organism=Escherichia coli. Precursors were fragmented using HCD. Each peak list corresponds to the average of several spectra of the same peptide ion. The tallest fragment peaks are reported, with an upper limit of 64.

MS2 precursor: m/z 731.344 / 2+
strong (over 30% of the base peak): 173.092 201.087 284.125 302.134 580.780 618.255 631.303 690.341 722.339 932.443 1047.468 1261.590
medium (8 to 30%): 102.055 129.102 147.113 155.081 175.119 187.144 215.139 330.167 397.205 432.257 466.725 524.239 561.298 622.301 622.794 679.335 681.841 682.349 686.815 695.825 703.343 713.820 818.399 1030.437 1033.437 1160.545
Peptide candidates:
#1 AETLDNQEEREK: near certain
Modifications: none
Molecular formula: C58H96N18O26
Share of listed intensity explained: 86%
Cleavages seen: 10 of 11
From protein: Chain length determinant protein (wzzB, P76372)
Position in protein: 107-118
Residues the ladder does not order: R10-E11
Assignments: 1047.468 y8; 631.303 y10++; 201.087 b2; 302.134 b3; 932.443 y7; 722.339 p-H2O++; 1261.590 y10; 173.092 a2; 580.780 y9++; 284.125 b3-H2O; 690.341 y5; 187.144 TL-CO internal; 1030.437 b9; 1160.545 y9; 818.399 y6; 432.257 y3; 561.298 y4; 524.239 y8++; 147.113 y1; 330.167 TLD internal; 215.139 TL internal; 695.825 y11++; 129.102 y1-H2O; 397.205 b4-H2O; 686.815 y11-H2O++; 466.725 y7++; 622.794 y10-NH3++; 102.055 Imm-E; 622.301 y10-H2O++